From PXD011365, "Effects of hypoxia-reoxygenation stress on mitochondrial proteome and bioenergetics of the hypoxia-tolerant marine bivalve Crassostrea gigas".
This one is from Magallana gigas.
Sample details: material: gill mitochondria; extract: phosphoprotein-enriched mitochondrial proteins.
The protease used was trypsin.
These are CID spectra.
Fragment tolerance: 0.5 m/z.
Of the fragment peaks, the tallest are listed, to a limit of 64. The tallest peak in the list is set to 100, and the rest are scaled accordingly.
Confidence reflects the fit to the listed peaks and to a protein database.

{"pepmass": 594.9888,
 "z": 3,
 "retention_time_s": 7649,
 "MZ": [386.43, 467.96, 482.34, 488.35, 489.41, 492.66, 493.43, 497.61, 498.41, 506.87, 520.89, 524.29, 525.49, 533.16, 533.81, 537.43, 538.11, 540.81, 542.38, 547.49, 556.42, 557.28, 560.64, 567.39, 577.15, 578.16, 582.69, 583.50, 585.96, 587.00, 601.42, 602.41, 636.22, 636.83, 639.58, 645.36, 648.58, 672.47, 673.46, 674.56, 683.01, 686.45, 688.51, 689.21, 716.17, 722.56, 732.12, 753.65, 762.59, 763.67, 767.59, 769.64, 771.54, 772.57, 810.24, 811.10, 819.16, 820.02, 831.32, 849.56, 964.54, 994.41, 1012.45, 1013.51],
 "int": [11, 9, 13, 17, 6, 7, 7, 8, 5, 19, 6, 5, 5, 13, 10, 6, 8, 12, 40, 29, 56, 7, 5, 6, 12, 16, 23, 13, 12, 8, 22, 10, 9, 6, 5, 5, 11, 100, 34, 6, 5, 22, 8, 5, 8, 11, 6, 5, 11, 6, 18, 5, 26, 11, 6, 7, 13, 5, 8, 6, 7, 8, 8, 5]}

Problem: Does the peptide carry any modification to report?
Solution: Nope.

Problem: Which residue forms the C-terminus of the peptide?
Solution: K, lysine.

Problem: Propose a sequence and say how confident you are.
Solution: EKELYADYVALDLLK [99%]

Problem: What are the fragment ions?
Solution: y(7)²⁺ = 386.43, y(8)²⁺ = 467.96, b(4)-H2O = 482.34, y(4) = 488.35, y(4)+i = 489.41, b(8)²⁺ = 506.87, y(9)²⁺ = 525.49, b(9)-H2O²⁺ = 547.49, b(9)²⁺ = 556.42, y(5) = 601.42, y(5)+i = 602.41, b(5)-H2O = 645.36, b(11)²⁺ = 648.58, y(6) = 672.47, y(6)+i = 673.46, b(13)²⁺ = 762.59, y(7) = 771.54, y(7)+i = 772.57, b(7) = 849.56, b(8) = 1012.45, b(8)+i = 1013.51